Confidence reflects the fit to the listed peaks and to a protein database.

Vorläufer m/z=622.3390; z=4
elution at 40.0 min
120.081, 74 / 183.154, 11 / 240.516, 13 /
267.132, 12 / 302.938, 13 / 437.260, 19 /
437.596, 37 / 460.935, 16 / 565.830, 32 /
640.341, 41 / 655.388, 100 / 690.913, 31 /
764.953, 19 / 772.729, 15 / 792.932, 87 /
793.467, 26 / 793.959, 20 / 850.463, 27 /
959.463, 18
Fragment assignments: 655.39 -> y11++, 437.26 -> y11+++, 690.91 -> y12++, 460.94 -> y12+++, 792.93 -> y14++, 850.46 -> y15++, 640.34 -> b6, 959.46 -> b9, 120.08 -> imm F
Call: RLPGSEFDGFAPQLDRIEAVLR
Conf.: 0.90
Next best: nothing close
Formula: C111H176N32O33; Precursor mass error: +7.7 ppm; Intensity explained: 68%; Cleavages seen: 6 of 21; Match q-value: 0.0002; Protein: Cobyric acid synthase (cobQ, A0A4P6HPK2)

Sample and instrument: Conditions of this sample: material: cells; genotype: wild type; treatment: electron donor: ethanol; dose: 20 mM; medium: sulfate basal medium with cobalt and vitamin B12; time: mid-exponential phase. The peptides result from digestion with trypsin. Spectra were acquired by HCD fragmentation; the instrument was Orbitrap Exploris 480.